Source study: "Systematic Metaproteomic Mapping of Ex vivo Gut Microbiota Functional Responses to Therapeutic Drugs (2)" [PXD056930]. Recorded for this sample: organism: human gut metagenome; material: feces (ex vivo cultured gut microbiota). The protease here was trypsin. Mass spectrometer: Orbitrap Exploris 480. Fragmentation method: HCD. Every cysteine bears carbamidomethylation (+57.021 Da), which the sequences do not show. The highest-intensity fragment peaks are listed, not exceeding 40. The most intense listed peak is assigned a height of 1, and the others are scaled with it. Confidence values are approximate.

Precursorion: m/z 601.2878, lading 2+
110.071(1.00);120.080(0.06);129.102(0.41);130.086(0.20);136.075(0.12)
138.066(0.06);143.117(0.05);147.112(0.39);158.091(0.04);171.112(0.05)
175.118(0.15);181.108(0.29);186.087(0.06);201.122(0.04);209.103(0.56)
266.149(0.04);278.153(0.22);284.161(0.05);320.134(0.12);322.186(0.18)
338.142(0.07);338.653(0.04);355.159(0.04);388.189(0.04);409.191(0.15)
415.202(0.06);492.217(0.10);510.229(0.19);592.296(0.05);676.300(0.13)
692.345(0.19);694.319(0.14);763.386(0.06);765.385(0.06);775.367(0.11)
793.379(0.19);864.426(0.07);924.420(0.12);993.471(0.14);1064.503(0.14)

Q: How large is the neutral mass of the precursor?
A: 1200.561 Da = 2 × (m/z − 1.00728).

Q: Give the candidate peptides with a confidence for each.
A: HAETAPSVMMK
Confidence: 99%

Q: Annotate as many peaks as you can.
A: 110.071 is H immonium, 129.102 is y(1)-H2O, 130.086 is y(1)-NH3, 147.112 is y(1), 181.108 is a(2), 209.103 is b(2), 266.149 is internal PSV-H2O, 278.153 is y(2), 284.161 is internal PSV, 320.134 is b(3)-H2O, 338.142 is b(3), 338.653 is b(7)-H2O++, 388.189 is b(8)-H2O++, 409.191 is y(3), 415.202 is internal PSVM, 492.217 is b(5)-H2O, 510.229 is b(5), 676.300 is b(7)-H2O, 692.345 is y(6), 694.319 is b(7), 763.386 is y(7), 765.385 is a(8), 775.367 is b(8)-H2O, 793.379 is b(8), 864.426 is y(8), 924.420 is b(9), 993.471 is y(9), 1064.503 is y(10)

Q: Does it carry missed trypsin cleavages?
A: No site was missed.

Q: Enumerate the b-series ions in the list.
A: b2, b3, b5, b7, b8 and b9.